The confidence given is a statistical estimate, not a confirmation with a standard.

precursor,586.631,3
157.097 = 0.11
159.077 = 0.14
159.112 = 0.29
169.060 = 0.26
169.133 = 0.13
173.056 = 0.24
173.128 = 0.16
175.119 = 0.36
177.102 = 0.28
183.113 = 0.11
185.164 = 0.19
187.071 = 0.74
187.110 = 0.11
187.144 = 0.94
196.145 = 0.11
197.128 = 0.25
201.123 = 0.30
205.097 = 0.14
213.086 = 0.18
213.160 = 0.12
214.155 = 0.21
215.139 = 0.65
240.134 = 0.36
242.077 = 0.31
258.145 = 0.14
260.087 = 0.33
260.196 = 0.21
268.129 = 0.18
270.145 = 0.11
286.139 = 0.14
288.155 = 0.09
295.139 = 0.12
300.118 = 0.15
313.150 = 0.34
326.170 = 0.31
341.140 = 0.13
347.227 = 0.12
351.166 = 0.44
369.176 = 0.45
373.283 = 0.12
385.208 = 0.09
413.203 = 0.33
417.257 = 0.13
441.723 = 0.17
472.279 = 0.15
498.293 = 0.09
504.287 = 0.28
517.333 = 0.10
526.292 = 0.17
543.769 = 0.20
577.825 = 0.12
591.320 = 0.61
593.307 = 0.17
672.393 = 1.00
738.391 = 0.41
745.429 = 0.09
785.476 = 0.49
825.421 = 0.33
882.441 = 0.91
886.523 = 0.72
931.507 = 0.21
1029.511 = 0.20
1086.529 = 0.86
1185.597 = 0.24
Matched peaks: y1 = 175.119; y3 = 417.257; y4 = 504.287; y5 = 591.320; y6 = 738.391; y7 = 825.421; y8 = 882.441; y8++ = 441.723; y9 = 1029.511; y10 = 1086.529; y10++ = 543.769; y11 = 1185.597; y11++ = 593.307; b2 = 173.056; b3 = 260.087; b3-H2O = 242.077; int. SVT-H2O = 270.145; int. SVT = 288.155
Assignment: GDSVTLVGFGSFSSGK(cam)R
Estimated probability: 75%
Measured neutral mass: 1756.871 Da

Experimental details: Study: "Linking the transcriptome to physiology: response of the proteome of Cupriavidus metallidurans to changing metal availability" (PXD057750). Sample from Cupriavidus metallidurans CH34. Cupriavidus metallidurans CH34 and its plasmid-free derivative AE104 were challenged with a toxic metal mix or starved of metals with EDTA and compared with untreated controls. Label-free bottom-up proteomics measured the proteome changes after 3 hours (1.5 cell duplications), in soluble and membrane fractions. Experimental condition: medium: Tris-buffered mineral salt medium with sodium gluconate. Enzyme used for proteolysis: trypsin. Fragmentation was carried out by HCD, with Orbitrap Exploris 480 as the instrument.